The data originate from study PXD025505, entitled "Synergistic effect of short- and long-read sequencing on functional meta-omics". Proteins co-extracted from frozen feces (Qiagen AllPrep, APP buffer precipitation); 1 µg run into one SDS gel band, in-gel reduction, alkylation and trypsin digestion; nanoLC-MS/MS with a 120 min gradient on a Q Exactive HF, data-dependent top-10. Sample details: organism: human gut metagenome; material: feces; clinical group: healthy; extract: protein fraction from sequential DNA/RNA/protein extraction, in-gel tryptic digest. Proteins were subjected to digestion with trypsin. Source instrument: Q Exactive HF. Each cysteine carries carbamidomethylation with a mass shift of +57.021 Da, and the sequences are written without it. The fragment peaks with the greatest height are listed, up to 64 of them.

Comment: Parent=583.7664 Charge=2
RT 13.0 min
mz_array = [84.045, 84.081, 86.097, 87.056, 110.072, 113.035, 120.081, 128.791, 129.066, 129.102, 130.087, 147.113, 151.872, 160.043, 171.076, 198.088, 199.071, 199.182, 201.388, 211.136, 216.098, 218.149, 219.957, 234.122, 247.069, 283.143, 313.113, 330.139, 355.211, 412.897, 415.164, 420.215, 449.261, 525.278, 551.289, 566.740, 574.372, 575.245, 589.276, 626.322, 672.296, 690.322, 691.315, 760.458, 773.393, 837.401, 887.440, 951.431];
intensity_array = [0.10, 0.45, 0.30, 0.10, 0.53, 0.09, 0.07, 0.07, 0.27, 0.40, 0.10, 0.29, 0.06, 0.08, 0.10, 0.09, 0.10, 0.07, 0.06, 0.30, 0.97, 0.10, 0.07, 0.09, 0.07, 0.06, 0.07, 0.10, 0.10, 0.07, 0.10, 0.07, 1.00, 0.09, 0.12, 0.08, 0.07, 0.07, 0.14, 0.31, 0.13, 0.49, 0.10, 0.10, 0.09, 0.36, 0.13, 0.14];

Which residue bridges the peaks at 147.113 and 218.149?
Delta = 71.036; match: alanine (A) (residue mass 71.037).

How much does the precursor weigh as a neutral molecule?
Applying (m/z − 1.00728) × 2 yields 1165.518 Da.

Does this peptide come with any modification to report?
Yes, this peptide carries oxidation on M7.

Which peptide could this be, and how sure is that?
TNNFTSM(ox)HAK
Probability: 0.99

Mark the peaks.
84.081 imm K-NH3; 87.056 imm N; 110.072 imm H; 120.081 imm F; 129.102 y1-H2O+; 130.087 y1-NH3+; 147.113 y1+; 198.088 b2-H2O+; 199.071 b2-NH3+; 216.098 b2+; 218.149 y2+; 313.113 b3-NH3+; 330.139 b3+; 355.211 y3+; 525.278 y5-CH4SO+; 575.245 precursor-NH3++; 589.276 y5+; 626.322 y6-CH4SO+; 690.322 y6+; 773.393 y7-CH4SO+; 837.401 y7+; 887.440 y8-CH4SO+; 951.431 y8+

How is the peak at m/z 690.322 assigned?
That peak, m/z 690.322, is y6+: the last 6 residues (TSMHAK), charge 1+.